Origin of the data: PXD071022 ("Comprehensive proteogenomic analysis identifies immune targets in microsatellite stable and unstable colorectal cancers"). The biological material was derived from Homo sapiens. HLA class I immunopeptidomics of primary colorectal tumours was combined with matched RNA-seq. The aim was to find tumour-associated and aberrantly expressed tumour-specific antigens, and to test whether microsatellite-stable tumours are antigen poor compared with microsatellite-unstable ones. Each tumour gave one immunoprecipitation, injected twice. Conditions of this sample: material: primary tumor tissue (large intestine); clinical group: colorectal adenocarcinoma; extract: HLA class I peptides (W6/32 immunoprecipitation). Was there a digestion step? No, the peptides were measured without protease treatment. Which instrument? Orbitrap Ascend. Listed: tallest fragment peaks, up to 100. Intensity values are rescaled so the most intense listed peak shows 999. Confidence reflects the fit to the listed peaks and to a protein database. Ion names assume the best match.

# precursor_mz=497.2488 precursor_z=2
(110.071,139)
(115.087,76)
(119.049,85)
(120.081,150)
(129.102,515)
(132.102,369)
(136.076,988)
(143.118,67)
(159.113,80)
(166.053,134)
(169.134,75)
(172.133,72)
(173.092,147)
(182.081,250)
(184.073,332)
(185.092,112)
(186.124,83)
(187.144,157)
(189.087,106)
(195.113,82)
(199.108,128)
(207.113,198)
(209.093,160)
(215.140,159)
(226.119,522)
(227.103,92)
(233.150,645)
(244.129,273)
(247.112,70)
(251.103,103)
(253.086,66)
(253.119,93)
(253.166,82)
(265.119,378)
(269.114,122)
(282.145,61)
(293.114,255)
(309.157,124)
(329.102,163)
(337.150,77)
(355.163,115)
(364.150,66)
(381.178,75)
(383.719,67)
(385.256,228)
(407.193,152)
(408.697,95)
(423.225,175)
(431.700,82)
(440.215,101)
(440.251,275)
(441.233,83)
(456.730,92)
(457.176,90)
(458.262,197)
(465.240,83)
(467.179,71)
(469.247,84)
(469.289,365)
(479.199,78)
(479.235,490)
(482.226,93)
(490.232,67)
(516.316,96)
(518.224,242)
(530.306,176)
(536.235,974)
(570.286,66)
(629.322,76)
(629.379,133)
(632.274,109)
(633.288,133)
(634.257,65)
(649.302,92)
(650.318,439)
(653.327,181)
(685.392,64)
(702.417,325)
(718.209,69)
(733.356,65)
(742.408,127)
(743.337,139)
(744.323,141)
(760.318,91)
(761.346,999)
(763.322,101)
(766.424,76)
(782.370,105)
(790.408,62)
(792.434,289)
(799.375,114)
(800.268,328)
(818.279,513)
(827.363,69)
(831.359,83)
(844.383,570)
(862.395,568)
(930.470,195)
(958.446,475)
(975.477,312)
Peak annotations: 132.10 y1 +I, 233.15 y2 +T, 458.26 y4 +PQ, 244.13 b2 +KD, 407.19 b3 +Y, 536.24 b4 +E, 633.29 b5 +P, 761.35 b6 +Q, 381.18 b6²⁺, 862.40 b7 +T, 431.70 b7²⁺, 215.14 y2-H2O, 440.25 y4-H2O, 441.23 y4-NH3, 226.12 b2-H2O, 227.10 b2-NH3, 518.22 b4-H2O, 743.34 b6-H2O, 744.32 b6-NH3, 844.38 b7-H2O, 733.36 a6, 337.15 internal EPQ-H2O, 355.16 internal EPQ, 136.08 imm. Y
Match: KDYEPQTI
ID confidence: secure, 99%
Modified residues: none
Elemental formula: C44H68N10O16
Precursor error: +1.6 ppm
Bond coverage: 6 of 7
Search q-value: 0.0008
Source protein: Ubiquitin carboxyl-terminal hydrolase 48 (USP48, Q86UV5)
Protein positions: 137-144
Organism: Homo sapiens
Precursor neutral mass: 992.483 Da
Residues the ladder does not order: K1-D2